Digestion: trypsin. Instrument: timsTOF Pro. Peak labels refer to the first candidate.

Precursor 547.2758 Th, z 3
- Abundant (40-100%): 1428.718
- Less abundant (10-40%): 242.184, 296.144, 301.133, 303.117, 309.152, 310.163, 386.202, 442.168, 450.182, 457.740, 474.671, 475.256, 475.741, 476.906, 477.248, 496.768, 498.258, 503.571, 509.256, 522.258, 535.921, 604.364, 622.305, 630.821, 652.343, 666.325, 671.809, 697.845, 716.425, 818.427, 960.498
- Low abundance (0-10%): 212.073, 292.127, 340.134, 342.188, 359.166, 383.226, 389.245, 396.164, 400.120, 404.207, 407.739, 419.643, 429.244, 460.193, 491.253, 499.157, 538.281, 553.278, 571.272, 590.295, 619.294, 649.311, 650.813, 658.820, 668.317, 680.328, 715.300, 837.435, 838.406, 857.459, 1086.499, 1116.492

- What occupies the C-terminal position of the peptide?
  Lysine, i.e. K.

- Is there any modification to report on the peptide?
  Negative.

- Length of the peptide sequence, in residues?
  15 amino acid residues.

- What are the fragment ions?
  y4 at 404.207, y5 +A at 475.256, y7 +LK at 716.425, y9 +DE at 960.498, y11 2+ +NW at 630.821, y12 2+ +A at 666.325, y13 +P at 1428.718, y13 3+ at 476.906, y14 3+ +P at 509.256, b3 +NPP at 309.152, b6 +ANW at 680.328, y4-H2O at 386.202, y11-NH3 2+ at 622.305, b3-NH3 at 292.127

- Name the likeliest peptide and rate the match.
  NPPANWDELKADAAK
Certainty: 0.99